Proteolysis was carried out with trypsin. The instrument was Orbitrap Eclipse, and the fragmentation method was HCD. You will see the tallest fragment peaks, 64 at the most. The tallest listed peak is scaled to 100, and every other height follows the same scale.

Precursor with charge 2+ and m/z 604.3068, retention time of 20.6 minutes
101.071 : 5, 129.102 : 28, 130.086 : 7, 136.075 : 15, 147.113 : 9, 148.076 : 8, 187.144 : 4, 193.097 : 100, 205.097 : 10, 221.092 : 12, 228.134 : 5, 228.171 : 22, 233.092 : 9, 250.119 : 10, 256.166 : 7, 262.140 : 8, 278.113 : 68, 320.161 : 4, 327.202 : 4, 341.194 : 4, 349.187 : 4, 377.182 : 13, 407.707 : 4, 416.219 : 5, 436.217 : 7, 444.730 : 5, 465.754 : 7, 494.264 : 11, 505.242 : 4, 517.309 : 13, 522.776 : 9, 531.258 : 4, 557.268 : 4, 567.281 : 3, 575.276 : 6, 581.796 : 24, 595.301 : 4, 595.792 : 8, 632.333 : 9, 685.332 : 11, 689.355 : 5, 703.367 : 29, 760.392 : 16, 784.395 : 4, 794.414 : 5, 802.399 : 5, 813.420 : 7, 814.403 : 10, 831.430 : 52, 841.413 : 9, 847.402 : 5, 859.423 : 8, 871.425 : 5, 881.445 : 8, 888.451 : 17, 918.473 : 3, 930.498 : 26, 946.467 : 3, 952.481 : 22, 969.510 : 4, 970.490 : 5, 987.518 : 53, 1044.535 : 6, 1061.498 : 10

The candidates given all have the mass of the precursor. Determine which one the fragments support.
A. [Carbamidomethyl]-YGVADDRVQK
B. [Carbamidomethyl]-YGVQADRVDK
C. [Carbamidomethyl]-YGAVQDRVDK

[Carbamidomethyl]-YGVQADRVDK, listed as B. The b and y ion matches total 13 for A, 19 for B and 15 for C.

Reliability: good
Ions assigned:
imm(Q) 101.071
y1-H2O+ 129.102
y1-NH3+ 130.086
imm(Y) 136.075
y1+ 147.113
a1+ 193.097
b1+ 221.092
int. VQ 228.134
a2+ 250.119
y2+ 262.140
b2+ 278.113
a3+ 349.187
b3+ 377.182
y7-NH3++ 407.707
y7++ 416.219
y8++ 465.754
y9++ 494.264
b4+ 505.242
y4+ 517.309
b9++ 531.258
parent-H2O++ 595.301
parent-NH3++ 595.792
y5+ 632.333
y6+ 703.367
y7-H2O+ 813.420
y7-NH3+ 814.403
y7+ 831.430
b7+ 847.402
a8+ 918.473
y8+ 930.498
b8+ 946.467
y9-H2O+ 969.510
y9-NH3+ 970.490
y9+ 987.518
b9+ 1061.498